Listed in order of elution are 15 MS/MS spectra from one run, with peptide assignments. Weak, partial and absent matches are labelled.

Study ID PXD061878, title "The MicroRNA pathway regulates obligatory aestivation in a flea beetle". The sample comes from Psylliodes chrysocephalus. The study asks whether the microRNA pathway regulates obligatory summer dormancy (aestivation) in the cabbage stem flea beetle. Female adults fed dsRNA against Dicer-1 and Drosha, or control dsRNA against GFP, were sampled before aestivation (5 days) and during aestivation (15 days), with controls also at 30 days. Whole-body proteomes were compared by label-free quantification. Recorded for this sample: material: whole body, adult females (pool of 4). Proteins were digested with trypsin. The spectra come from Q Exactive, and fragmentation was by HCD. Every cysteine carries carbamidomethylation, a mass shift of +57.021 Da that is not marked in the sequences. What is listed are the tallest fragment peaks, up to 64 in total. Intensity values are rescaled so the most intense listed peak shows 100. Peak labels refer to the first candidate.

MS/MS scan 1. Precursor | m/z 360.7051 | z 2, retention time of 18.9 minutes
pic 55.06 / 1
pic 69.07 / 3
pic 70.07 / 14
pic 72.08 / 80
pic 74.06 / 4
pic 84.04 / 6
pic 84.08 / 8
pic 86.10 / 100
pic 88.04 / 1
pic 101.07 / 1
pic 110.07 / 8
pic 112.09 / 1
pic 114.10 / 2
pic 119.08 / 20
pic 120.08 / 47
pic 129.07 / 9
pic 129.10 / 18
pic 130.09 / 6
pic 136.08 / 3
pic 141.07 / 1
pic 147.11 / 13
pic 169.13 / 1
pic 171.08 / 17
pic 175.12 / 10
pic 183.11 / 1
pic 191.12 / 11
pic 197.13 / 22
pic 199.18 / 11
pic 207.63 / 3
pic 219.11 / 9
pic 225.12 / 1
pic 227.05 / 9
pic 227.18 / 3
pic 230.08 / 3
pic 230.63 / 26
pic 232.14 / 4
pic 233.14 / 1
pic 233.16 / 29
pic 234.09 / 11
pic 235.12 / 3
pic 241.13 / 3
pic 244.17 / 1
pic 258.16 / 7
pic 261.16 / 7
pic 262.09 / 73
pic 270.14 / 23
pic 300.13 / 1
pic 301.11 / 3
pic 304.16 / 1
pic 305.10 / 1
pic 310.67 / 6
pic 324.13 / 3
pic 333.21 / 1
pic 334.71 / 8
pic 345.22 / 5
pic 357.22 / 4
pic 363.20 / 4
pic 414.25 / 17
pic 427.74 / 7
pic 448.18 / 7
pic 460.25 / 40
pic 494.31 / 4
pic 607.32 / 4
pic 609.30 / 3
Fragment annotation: none made
Likeliest peptide: unidentified
Measured neutral mass: 719.396 Da

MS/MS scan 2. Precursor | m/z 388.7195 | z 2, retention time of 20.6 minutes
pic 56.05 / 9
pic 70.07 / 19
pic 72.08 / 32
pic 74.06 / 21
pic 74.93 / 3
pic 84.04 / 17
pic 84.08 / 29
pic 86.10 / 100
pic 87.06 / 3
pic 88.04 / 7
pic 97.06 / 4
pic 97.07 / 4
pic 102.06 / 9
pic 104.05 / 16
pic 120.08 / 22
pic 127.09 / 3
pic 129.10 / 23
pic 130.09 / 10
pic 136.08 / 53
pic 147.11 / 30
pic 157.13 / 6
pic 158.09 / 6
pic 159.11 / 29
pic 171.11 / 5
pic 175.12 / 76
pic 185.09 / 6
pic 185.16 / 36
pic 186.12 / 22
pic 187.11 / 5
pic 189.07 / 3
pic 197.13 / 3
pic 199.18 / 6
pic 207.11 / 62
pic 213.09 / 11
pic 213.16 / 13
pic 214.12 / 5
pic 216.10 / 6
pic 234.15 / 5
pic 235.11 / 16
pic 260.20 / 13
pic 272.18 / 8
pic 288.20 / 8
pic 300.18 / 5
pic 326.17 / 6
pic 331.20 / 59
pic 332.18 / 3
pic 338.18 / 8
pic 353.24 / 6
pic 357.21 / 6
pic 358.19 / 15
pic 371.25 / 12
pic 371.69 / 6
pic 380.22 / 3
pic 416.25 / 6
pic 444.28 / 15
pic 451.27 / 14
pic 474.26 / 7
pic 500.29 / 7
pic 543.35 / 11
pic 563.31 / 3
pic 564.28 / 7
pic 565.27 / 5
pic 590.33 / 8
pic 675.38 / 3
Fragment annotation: none made
Likeliest peptide: no confident match
Measured neutral mass: 775.424 Da

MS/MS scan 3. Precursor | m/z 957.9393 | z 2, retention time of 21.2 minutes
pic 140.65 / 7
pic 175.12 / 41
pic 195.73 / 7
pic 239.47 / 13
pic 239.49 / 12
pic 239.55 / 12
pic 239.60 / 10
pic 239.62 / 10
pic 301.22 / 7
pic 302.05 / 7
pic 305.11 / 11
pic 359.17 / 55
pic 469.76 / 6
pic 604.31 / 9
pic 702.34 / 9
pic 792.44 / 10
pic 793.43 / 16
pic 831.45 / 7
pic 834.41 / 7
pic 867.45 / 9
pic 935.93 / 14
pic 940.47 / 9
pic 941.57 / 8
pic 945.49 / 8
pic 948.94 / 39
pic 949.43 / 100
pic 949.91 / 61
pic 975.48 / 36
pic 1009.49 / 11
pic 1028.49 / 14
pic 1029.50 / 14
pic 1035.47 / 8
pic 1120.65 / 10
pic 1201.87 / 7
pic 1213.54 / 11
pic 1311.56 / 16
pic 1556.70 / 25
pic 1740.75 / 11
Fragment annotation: precursor-NH3^2 at 949.43, b3 at 359.17, y1 at 175.12, precursor-H2O^2 at 948.94, y14 at 1556.70, b11 at 1311.56, b16 at 1740.75, y11 at 1213.54, y6 at 604.31, b6 at 702.34
Likeliest peptide: RSDITESYETETGAAER, likely, 75%
Measured neutral mass: 1913.864 Da

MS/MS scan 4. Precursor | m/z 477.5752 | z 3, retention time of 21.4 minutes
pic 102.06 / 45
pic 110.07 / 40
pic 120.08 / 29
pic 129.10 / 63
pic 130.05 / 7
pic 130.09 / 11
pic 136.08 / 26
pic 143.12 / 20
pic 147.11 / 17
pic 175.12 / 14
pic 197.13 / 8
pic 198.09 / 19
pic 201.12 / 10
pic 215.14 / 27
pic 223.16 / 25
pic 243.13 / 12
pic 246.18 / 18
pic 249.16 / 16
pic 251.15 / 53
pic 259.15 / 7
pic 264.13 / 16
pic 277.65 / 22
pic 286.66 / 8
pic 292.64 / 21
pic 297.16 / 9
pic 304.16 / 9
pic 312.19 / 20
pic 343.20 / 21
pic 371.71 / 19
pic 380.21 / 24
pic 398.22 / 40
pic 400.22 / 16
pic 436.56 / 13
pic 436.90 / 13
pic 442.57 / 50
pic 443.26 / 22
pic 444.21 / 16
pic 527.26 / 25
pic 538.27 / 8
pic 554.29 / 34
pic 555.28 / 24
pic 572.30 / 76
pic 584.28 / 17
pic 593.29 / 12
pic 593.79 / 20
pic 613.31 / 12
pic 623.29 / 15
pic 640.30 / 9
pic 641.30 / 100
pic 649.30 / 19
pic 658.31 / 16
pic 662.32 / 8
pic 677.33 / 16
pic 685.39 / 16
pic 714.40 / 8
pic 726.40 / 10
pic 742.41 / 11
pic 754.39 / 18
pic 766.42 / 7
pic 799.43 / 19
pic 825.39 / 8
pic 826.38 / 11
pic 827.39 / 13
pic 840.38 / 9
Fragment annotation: none made
Likeliest peptide: unassigned
Measured neutral mass: 1429.704 Da

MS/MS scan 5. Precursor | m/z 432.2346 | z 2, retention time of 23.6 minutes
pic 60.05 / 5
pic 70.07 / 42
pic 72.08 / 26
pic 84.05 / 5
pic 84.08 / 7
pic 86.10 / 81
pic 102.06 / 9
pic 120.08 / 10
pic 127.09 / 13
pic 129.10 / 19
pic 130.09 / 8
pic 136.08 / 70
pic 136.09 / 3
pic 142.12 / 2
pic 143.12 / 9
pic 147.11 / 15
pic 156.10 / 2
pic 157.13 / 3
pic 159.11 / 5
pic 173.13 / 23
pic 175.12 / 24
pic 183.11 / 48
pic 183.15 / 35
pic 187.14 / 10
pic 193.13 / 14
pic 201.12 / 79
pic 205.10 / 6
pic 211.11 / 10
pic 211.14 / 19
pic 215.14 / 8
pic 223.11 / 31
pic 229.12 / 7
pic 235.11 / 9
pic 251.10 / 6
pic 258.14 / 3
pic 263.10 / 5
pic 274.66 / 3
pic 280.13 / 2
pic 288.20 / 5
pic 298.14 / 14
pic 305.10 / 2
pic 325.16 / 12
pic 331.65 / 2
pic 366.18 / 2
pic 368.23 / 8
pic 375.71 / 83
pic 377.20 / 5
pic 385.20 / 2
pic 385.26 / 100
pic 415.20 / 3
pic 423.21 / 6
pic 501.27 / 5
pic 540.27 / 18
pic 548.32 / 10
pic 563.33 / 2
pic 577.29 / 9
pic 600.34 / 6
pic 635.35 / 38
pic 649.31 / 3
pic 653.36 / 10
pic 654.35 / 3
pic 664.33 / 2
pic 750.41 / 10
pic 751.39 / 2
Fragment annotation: y3 at 385.26, immonium L/I at 86.10, a2 at 201.12, immonium Y at 136.08, immonium P at 70.07, y5 at 635.35, internal-PL-CO at 183.15, internal-SY-CO at 223.11, immonium V at 72.08, y1 at 175.12, internal-PL at 211.14, b3-H2O at 298.14, b2-H2O at 211.11, y4 at 548.32, a1 at 102.06, y3-NH3 at 368.23, b2 at 229.12, internal-SY at 251.10, immonium E-H2O at 84.05, immonium S at 60.05, y2 at 288.20, y4^2 at 274.66
Likeliest peptide: EVSYPLR, very likely, 85%
Formula: C39H62N10O12 | Measured neutral mass: 862.455 Da

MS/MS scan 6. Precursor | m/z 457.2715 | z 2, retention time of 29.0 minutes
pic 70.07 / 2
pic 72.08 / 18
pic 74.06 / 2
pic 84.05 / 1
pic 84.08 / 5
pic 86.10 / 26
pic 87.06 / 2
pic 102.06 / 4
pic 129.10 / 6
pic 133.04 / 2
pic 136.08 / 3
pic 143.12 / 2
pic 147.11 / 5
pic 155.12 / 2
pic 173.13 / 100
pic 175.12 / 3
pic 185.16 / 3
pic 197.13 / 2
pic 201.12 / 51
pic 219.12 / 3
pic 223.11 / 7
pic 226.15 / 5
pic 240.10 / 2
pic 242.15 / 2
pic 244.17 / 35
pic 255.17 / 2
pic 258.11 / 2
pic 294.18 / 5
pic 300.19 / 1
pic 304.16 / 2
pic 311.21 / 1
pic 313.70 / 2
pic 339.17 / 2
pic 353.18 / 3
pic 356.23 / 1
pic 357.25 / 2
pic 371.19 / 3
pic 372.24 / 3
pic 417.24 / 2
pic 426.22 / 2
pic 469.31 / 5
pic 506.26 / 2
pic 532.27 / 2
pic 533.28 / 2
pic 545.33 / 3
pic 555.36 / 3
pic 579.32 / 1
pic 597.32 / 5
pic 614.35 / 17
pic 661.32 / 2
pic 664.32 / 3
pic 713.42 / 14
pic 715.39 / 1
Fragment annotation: a2 at 173.13, b2 at 201.12, y2 at 244.17, immonium L/I at 86.10, y6 at 713.42, y1-H2O at 129.10, y1 at 147.11, y2-H2O at 226.15, immonium K-NH3 at 84.08, immonium P at 70.07, internal-LQ at 242.15, y3 at 357.25, immonium Q-NH3 at 84.05
Likeliest peptide: LSLQDIPK, long shot, 25%
Measured neutral mass: 912.528 Da
Probable co-eluting peptide: KVQLIEEDLER [z=3] - y1 at 175.12, y2 at 304.16, y3 at 417.24, b4 at 469.31, y4 at 532.27, y5 at 661.32

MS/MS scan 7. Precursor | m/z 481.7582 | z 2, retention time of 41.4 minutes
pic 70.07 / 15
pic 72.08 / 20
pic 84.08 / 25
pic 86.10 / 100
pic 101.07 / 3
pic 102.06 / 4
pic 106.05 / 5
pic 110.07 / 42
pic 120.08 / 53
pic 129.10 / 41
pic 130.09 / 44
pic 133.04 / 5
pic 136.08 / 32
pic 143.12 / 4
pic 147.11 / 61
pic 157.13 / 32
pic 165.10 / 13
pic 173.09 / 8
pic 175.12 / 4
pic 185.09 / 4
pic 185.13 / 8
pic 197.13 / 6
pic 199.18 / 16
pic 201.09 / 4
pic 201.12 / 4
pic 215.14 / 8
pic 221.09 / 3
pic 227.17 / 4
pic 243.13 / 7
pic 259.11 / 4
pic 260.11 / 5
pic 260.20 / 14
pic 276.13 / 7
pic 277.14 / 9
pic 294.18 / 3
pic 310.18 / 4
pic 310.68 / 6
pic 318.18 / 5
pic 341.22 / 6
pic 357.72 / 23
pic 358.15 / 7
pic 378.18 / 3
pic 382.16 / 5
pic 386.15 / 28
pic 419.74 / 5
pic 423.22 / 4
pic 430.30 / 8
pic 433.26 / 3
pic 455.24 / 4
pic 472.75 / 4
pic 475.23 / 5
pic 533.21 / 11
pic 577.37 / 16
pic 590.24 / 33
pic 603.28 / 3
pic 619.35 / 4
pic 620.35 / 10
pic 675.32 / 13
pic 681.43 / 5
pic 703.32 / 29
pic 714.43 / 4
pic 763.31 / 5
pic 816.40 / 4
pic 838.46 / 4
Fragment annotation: none made
Likeliest peptide: no peptide assigned
Measured neutral mass: 961.502 Da

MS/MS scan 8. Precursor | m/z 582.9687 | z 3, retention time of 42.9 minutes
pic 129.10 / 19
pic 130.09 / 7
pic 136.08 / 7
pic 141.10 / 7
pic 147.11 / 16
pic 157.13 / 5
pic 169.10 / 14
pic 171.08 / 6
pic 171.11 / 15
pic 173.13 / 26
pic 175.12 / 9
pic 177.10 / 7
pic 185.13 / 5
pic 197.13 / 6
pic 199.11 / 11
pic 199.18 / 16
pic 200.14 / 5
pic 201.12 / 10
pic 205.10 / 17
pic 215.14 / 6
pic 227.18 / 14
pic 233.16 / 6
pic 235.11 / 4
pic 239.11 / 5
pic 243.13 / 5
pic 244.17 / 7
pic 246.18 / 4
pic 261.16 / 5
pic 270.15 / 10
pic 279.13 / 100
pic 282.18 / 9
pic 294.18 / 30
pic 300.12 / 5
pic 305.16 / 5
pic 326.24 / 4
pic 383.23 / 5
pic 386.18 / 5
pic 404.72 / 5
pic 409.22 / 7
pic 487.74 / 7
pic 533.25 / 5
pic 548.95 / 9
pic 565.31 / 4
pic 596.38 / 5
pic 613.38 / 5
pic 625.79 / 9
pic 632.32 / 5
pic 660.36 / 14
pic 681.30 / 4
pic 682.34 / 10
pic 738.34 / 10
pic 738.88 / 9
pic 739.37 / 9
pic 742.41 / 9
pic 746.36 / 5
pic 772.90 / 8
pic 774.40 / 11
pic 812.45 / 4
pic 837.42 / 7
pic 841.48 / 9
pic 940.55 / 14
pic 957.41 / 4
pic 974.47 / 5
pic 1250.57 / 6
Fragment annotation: y1-H2O at 129.10, y1 at 147.11, y6 at 660.36, y1-NH3 at 130.09, b4 at 533.25, b6 at 746.36, b5 at 632.32, b3 at 386.18, y2 at 246.18
Likeliest peptide: THFFVNAGNVGDIEVK, very likely, 85%
Formula: C79H119N21O24 | Measured neutral mass: 1745.884 Da

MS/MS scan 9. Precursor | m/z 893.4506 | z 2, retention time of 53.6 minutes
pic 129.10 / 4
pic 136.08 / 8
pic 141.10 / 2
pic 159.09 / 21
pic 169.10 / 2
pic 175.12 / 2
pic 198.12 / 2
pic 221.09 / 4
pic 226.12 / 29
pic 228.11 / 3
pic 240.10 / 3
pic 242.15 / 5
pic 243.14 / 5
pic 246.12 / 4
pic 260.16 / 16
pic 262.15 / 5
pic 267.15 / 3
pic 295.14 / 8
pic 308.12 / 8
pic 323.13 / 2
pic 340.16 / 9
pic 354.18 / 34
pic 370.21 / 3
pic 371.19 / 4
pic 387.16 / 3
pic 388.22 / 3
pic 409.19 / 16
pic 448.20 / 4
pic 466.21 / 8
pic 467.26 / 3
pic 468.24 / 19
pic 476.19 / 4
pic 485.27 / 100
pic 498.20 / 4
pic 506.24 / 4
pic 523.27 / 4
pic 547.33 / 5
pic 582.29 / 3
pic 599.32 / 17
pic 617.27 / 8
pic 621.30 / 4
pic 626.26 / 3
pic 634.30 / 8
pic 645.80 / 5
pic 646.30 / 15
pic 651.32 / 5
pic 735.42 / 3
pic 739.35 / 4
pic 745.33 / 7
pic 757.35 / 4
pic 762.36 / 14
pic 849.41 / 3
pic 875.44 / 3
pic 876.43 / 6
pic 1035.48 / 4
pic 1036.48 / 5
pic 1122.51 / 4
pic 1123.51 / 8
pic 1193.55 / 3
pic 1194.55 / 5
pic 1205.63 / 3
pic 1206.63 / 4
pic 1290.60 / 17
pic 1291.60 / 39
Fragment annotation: none made
Likeliest peptide: not identified
Measured neutral mass: 1784.887 Da

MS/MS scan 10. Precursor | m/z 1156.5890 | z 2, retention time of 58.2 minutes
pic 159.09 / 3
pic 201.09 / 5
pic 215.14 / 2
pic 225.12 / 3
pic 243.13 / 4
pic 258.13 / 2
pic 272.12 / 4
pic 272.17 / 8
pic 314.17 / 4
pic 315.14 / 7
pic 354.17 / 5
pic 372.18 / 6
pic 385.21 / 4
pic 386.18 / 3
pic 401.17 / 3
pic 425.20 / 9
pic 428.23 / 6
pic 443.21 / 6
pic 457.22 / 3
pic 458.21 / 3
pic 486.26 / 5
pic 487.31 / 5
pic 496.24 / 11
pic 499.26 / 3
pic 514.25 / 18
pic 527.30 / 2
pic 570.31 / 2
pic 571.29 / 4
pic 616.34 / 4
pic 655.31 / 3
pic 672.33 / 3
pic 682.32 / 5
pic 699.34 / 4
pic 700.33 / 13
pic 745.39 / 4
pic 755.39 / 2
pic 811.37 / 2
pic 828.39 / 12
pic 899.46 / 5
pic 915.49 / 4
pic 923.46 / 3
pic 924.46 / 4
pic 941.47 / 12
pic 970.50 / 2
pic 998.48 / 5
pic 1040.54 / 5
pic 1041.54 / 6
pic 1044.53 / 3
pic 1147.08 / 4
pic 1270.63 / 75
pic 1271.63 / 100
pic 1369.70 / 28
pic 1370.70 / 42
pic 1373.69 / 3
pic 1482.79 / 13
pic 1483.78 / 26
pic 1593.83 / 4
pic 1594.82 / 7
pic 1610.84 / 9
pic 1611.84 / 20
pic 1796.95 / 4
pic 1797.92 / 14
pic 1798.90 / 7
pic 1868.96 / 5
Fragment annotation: none made
Likeliest peptide: no confident match
Measured neutral mass: 2311.163 Da
A peptide near this m/z would explain some peaks: ELEAAWQIVPEEAVEESKPR [z=2] - b2 at 243.13, y2 at 272.17, b3 at 372.18, b4 at 443.21, b5 at 514.25, y5 at 616.34, b6 at 700.33, y6 at 745.39, b7 at 828.39, y8 at 915.49, b8 at 941.47, b9 at 1040.54, y9 at 1044.53, y11 at 1270.63, y12 at 1369.70, y13 at 1482.79, y14 at 1610.84

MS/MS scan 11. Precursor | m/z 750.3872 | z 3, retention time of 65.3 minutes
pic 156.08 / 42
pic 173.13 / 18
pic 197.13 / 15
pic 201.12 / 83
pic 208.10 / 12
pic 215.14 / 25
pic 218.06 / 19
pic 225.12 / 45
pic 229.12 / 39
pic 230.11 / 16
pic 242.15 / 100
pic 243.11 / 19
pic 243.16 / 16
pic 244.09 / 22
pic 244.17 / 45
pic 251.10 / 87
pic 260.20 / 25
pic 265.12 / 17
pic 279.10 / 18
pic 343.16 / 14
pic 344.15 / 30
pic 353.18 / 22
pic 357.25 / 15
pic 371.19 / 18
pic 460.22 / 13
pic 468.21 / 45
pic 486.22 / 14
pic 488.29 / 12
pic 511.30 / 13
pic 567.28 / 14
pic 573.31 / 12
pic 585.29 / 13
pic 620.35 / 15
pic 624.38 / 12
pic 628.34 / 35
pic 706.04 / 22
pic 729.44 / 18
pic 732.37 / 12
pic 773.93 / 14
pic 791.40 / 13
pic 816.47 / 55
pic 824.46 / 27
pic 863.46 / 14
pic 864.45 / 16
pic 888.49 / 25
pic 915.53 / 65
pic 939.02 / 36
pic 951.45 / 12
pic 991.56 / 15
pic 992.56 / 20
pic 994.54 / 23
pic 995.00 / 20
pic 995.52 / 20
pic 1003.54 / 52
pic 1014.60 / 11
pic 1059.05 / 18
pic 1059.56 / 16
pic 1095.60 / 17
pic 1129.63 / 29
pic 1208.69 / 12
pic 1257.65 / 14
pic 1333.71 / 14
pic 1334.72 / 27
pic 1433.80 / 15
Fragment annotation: none made
Likeliest peptide: unassigned
Measured neutral mass: 2248.140 Da

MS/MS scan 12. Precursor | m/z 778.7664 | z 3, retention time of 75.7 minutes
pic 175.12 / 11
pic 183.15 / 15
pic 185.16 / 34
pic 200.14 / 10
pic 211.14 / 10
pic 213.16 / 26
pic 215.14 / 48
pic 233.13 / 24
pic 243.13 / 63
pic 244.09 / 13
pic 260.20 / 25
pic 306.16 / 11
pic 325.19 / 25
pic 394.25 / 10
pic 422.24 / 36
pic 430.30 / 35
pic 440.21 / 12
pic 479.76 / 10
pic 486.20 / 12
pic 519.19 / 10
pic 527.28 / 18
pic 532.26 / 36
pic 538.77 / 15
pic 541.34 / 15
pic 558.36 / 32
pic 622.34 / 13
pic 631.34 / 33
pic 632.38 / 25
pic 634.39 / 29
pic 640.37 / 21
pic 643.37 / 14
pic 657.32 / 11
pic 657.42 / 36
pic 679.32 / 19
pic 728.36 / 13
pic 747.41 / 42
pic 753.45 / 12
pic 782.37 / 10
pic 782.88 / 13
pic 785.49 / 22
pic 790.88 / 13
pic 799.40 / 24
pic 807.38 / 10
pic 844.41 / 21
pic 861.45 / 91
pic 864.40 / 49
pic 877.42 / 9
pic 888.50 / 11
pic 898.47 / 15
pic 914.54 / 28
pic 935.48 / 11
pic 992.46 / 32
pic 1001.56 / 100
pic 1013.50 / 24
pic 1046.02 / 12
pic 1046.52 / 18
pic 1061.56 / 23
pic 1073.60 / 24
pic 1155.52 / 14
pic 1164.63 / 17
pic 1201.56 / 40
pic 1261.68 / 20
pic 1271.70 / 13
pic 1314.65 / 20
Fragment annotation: y9 at 1001.56, internal-LPPN at 422.24, y4 at 430.30, a2 at 185.16, y11^2 at 631.34, y5 at 558.36, b6 at 634.39, y8 at 914.54, b2 at 213.16, y2 at 260.20, internal-PPNLPI at 632.38, internal-PNL at 325.19, b10 at 1073.60, y19^2 at 1061.56, y7 at 785.49, y11 at 1261.68, y10 at 1164.63, y5-NH3 at 541.34, y11-H2O^2 at 622.34, internal-PIDN at 440.21
Likeliest peptide: VLPPNLPIDNPYSEQVQGLLK, very likely, 90%
Formula: C107H172N26O32 | Measured neutral mass: 2333.277 Da

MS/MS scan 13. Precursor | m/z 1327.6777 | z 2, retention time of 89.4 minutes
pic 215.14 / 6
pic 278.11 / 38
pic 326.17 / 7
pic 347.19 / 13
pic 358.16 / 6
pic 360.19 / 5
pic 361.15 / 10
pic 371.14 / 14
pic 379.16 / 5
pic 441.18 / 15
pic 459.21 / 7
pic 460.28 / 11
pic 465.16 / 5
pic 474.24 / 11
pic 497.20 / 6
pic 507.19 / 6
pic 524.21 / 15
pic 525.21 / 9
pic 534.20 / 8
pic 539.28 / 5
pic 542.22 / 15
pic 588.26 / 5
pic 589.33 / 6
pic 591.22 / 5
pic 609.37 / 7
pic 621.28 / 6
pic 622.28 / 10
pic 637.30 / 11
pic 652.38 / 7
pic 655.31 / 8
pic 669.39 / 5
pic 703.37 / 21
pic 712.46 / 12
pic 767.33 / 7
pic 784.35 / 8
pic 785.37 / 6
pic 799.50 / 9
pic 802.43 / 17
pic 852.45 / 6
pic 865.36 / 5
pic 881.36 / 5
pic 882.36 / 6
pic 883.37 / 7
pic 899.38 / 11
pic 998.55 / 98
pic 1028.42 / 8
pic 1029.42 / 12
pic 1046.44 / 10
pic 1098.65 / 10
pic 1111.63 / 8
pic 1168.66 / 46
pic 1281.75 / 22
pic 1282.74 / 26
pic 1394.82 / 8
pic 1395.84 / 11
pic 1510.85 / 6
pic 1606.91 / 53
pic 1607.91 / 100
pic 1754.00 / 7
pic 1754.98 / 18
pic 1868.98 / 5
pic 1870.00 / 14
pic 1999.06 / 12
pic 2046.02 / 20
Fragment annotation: none made
Likeliest peptide: not identified
Measured neutral mass: 2653.341 Da
A peptide near this m/z would explain some peaks: YNYTLEDFPDILGLPVVNELAEK [z=2] - b2 at 278.11, y3 at 347.19, b3 at 441.18, y4 at 460.28, b4 at 542.22, b5 at 655.31, b6 at 784.35, y7 at 802.43, b7 at 899.38, y9 at 998.55, b8 at 1046.44, y10 at 1111.63, y11 at 1168.66, y12 at 1281.75, y13 at 1394.82, y15 at 1606.91

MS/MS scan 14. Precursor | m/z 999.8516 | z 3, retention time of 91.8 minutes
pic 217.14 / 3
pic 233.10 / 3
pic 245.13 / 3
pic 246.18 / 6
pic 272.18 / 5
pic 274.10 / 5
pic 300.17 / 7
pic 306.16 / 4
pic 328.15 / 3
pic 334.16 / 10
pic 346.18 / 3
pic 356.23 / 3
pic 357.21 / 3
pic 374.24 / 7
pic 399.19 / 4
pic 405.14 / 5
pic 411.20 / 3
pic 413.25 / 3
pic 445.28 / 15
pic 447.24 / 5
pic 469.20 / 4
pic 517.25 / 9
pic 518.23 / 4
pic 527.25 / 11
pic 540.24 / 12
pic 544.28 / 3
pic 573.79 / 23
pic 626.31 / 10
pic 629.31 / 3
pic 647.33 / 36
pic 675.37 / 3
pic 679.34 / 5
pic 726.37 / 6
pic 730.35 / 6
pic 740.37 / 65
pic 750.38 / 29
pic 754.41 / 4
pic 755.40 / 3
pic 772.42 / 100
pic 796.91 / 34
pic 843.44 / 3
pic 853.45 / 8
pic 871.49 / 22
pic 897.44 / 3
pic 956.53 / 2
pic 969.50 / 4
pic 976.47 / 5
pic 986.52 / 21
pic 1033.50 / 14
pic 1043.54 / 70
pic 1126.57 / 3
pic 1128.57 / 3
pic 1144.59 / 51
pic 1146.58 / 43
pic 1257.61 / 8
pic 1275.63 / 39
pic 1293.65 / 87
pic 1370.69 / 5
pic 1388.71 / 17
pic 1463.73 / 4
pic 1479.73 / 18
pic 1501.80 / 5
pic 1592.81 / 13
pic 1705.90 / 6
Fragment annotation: none made
Likeliest peptide: not identified
Measured neutral mass: 2996.533 Da

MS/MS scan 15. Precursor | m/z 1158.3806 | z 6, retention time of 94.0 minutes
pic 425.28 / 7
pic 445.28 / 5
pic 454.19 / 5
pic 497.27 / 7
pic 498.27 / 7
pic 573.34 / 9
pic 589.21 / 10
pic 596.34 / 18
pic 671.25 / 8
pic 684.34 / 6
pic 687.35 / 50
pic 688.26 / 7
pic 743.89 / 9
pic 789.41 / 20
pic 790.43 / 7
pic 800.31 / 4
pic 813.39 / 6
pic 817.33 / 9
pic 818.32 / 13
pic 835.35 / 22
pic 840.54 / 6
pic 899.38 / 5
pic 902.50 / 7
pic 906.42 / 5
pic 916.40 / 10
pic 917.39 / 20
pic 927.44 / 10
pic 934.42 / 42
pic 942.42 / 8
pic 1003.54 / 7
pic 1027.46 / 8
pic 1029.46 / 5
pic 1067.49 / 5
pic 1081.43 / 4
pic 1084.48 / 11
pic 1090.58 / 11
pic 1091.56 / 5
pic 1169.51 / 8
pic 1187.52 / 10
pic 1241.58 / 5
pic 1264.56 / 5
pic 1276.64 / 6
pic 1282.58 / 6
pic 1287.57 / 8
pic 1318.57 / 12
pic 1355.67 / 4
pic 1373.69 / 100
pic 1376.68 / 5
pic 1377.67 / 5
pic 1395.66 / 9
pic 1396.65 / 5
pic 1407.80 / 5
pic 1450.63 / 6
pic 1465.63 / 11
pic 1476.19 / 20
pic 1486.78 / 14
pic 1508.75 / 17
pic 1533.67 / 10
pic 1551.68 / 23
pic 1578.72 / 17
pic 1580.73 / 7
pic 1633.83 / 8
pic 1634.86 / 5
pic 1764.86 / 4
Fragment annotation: none made
Likeliest peptide: no reliable match
Measured neutral mass: 6944.240 Da